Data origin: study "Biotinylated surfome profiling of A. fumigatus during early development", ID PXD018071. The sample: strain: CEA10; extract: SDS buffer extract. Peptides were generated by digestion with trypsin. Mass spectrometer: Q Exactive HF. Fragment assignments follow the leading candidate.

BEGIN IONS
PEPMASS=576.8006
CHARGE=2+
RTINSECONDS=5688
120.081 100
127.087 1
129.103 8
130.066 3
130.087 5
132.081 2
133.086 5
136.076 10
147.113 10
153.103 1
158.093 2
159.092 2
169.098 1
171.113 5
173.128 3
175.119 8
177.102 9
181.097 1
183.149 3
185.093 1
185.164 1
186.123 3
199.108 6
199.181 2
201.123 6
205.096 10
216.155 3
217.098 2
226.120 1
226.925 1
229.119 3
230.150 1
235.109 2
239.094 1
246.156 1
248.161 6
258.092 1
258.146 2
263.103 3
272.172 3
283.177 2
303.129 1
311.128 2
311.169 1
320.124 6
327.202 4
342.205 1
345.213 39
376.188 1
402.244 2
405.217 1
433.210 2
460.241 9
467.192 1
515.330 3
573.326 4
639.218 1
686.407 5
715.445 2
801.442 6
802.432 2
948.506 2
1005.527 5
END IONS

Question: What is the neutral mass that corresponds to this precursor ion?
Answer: It is 1151.587 Da, since (m/z − 1.00728) × 2 gives that value.

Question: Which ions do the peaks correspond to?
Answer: 120.081 immonium F | 129.103 y1-H2O | 130.087 y1-NH3 | 147.113 y1 | 171.113 internal PT-CO | 177.102 a2 | 181.097 internal PT-H2O | 199.108 internal PT | 201.123 internal DL-CO | 205.096 b2 | 229.119 internal DL | 230.150 y2-H2O | 235.109 internal FD-CO | 248.161 y2 | 263.103 internal FD | 320.124 internal GFD | 327.202 y3-H2O | 342.205 internal DLL | 345.213 y3 | 376.188 internal FDL | 433.210 internal GFDL | 460.241 y4 | 467.192 b4 | 573.326 y5 | 686.407 y6 | 801.442 y7 | 948.506 y8 | 1005.527 y9

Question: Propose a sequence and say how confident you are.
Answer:
1. FGFDLLDPTK [0.99]

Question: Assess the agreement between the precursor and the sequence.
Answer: Using the theoretical m/z of 576.8004, one obtains an error of +0.3 ppm.

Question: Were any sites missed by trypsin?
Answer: No site was missed.

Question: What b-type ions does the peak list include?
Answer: b2 and b4.